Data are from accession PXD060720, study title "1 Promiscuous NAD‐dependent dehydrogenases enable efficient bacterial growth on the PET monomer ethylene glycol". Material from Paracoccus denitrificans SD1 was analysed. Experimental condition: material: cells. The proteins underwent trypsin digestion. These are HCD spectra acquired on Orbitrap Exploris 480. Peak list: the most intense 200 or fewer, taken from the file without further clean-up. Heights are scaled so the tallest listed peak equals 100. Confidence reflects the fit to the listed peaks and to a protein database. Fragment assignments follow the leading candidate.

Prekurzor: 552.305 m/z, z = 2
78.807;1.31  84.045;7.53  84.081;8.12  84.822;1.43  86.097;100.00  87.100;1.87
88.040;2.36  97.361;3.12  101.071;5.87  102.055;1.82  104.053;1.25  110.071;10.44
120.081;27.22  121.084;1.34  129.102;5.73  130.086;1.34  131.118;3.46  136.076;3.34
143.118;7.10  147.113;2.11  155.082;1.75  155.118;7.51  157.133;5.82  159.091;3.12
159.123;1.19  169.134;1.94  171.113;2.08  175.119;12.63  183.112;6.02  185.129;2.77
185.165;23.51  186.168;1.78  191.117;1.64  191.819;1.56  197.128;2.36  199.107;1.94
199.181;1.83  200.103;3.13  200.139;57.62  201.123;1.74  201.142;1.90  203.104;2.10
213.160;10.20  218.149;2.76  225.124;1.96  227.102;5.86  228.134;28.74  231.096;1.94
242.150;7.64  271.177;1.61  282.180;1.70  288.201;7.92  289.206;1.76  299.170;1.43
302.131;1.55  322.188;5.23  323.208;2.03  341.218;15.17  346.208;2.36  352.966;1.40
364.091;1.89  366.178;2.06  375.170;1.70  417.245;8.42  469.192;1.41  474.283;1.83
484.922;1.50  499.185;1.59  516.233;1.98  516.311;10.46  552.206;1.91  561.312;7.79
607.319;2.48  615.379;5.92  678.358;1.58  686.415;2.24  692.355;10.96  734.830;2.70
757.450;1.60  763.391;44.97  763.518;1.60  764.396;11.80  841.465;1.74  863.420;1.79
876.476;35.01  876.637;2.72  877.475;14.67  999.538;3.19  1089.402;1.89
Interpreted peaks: 175.119 (y1), 288.201 (y2), 474.283 (y3), 561.312 (y4), 692.355 (y5), 763.391 (y6), 876.476 (y7), 228.134 (b2), 341.218 (b3), 271.177 (y2-NH3), 323.208 (b3-H2O), 200.139 (a2), 157.133 (int. IA-CO), 185.129 (int. IA), 86.097 (immonium L/I), 104.053 (immonium M), 159.091 (immonium W), 87.100 (immonium L/I iso1), 201.142 (a2 iso1), 289.206 (y2 iso1), 764.396 (y6 iso1), 877.475 (y7 iso1)
Candidate: NLIAMSWLR
ID confidence: firm
Competing matches: -
Modifications: none
Formula: C50H82N14O12S
Intensity explained: 59%
Precursor neutral mass: 1102.595 Da